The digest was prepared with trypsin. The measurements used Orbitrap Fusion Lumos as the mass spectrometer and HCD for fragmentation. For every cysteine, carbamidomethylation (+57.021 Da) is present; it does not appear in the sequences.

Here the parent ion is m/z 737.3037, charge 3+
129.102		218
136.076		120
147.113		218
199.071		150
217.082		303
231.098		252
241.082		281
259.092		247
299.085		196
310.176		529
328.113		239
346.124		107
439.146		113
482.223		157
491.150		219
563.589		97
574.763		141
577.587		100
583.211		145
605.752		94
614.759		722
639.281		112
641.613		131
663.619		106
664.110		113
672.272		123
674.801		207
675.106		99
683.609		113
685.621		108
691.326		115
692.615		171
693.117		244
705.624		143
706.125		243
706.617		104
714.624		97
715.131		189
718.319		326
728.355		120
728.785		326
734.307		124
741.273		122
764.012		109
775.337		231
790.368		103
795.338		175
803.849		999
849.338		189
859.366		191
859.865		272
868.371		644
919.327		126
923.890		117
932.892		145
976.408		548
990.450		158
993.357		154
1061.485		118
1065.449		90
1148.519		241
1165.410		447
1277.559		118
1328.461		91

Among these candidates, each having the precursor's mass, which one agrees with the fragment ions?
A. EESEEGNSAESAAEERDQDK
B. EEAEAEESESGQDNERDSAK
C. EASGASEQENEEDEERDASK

Selected: A, EESEEGNSAESAAEERDQDK. Totals of matched b and y ions: 17 for A, 3 for B and 1 for C.

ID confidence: 0.99
Peak labels:
147.11  y1 +K
790.37  y6
990.45  y8 +AE
1061.49  y9 +A
1148.52  y10 +S
574.76  y10(2+)
1277.56  y11 +E
639.28  y11(2+)
674.80  y12(2+) +A
718.32  y13(2+) +S
775.34  y14(2+) +N
803.85  y15(2+) +G
868.37  y16(2+) +E
932.89  y17(2+) +E
976.41  y18(2+) +S
259.09  b2 +EE
346.12  b3 +S
129.10  y1-18
795.34  y15-17(2+)
859.37  y16-18(2+)
859.87  y16-17(2+)
923.89  y17-18(2+)
241.08  b2-18
328.11  b3-18
231.10  a2
199.07  internal-ES-18
217.08  internal-ES